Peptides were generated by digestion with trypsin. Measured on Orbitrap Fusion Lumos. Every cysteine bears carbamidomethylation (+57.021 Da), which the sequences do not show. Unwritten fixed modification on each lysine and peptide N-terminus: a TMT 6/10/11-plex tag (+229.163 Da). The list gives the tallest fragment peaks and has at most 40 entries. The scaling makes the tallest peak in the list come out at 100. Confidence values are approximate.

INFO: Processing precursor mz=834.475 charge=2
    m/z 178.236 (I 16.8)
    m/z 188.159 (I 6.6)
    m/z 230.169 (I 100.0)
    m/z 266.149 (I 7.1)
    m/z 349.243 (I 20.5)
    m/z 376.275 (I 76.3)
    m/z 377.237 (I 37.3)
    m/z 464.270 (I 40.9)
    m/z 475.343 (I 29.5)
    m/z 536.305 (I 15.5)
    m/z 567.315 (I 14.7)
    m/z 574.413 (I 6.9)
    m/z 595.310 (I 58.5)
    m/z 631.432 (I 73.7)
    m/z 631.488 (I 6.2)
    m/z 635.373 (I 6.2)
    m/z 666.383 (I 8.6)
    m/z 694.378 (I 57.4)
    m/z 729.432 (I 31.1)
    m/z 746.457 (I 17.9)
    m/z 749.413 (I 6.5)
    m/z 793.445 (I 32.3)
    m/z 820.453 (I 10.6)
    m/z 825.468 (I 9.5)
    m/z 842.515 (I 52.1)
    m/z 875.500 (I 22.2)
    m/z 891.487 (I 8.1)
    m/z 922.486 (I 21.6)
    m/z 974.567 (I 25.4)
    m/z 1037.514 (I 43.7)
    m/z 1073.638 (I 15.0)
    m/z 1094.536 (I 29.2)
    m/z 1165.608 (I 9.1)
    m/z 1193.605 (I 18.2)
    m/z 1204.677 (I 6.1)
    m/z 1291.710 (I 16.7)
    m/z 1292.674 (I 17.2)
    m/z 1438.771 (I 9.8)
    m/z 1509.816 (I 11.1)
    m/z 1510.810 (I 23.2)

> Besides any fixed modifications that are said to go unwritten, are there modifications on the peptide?
No, nothing to report.

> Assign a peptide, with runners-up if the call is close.
FSMVVEDGVVK
Estimated confidence: firm

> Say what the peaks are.
  376.275 y1
  475.343 y2
  574.413 y3
  631.432 y4
  746.457 y5
  875.500 y6
  974.567 y7
  1073.638 y8
  1204.677 y9
  1291.710 y10
  377.237 b1
  464.270 b2
  595.310 b3
  694.378 b4
  793.445 b5
  922.486 b6
  1037.514 b7
  1094.536 b8
  1193.605 b9
  1292.674 b10
  729.432 y5-NH3
  349.243 a1
  567.315 a3
  666.383 a4
  1165.608 a9
  825.468 precursor-H2O^2
  230.169 tag ion

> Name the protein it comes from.
Peroxiredoxin-5 (A0ABI7YRC6), residues 127 to 137.